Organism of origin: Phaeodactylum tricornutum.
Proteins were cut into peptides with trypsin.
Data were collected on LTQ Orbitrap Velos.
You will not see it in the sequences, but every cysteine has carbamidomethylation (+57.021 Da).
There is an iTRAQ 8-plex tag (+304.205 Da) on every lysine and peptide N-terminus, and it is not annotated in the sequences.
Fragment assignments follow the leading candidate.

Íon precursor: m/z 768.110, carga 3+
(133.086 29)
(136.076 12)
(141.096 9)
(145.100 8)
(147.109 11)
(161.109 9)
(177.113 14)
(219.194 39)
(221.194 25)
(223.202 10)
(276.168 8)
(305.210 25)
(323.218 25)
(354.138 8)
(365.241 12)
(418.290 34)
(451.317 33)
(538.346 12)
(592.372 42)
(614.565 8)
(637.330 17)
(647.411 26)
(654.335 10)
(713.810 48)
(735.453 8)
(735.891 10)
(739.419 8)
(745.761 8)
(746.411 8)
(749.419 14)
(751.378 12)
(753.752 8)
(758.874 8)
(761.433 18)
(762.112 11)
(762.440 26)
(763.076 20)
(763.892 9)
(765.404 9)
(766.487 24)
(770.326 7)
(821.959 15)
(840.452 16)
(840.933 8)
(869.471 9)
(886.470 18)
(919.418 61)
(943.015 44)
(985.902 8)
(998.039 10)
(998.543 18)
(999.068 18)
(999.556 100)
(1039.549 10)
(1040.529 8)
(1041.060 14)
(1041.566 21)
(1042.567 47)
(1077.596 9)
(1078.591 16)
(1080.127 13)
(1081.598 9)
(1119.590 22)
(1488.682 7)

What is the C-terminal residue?
K, lysine.

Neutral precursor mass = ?
Taking the proton mass 1.00728 off the m/z and then multiplying by 3 gives 2301.308 Da.

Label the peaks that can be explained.
y1+ +K: 451.317
y4++ +KWN: 592.372
y9++: 821.959
y10++ +E: 886.470
y11++ +L: 943.015
b1+ +L: 418.290
b8+: 1119.590
b10++ +KW: 869.471
parent-H2O+++: 762.112
parent-NH3+++: 762.440
cleaved tag: 305.210

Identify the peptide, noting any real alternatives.
LLEGGETDKWNK
Confidence: highly likely, 95%

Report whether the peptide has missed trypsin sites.
1, on the C-terminal side of K9.

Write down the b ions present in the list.
b1, b8 and b10.